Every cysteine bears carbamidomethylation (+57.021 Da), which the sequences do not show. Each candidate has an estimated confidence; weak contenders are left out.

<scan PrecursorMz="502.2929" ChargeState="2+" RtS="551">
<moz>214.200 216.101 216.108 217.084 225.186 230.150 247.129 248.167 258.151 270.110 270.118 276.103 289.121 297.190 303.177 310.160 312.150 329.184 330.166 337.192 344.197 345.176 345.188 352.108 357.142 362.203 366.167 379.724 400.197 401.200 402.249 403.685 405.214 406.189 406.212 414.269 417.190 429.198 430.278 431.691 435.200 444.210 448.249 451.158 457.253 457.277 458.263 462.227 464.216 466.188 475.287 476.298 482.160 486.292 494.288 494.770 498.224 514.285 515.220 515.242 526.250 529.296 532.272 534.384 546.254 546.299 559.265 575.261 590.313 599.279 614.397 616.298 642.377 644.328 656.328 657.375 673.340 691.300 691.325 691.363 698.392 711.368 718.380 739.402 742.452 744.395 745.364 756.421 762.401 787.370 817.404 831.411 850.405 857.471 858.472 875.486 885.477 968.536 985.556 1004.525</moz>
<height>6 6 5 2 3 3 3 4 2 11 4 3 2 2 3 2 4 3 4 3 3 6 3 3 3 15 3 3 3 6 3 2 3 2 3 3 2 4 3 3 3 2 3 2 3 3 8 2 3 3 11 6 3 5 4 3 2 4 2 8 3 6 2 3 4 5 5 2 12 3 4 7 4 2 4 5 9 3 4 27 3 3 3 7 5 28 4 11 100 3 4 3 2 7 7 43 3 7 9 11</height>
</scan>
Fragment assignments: 362.203 = y(3), 475.287 = y(4), 590.313 = y(5), 691.363 = y(6), 762.401 = y(7), 875.486 = y(8), 414.269 = b(4), 529.296 = b(5), 642.377 = b(6), 756.421 = b(7), 857.471 = b(8), 230.150 = y(2)-H2O, 344.197 = y(3)-H2O, 345.176 = y(3)-NH3, 457.277 = y(4)-H2O, 458.263 = y(4)-NH3, 744.395 = y(7)-H2O, 745.364 = y(7)-NH3, 739.402 = b(7)-NH3, 217.084 = internal TD, 329.184 = internal LNT, 330.166 = internal TDL, 401.200 = internal IATD, 444.210 = internal TDLN, 858.472 = b(8)+i
Plausible peptides:
1. KIATDLNTK [0.99]
Elemental formula: C43H78N12O15; Mass error: +0.3 ppm; Intensity explained: 53%; Bond coverage: 8 of 8; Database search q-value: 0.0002; Residues the ladder does not order: none

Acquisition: Proteolysis was carried out with trypsin. Acquisition was done on timsTOF Pro.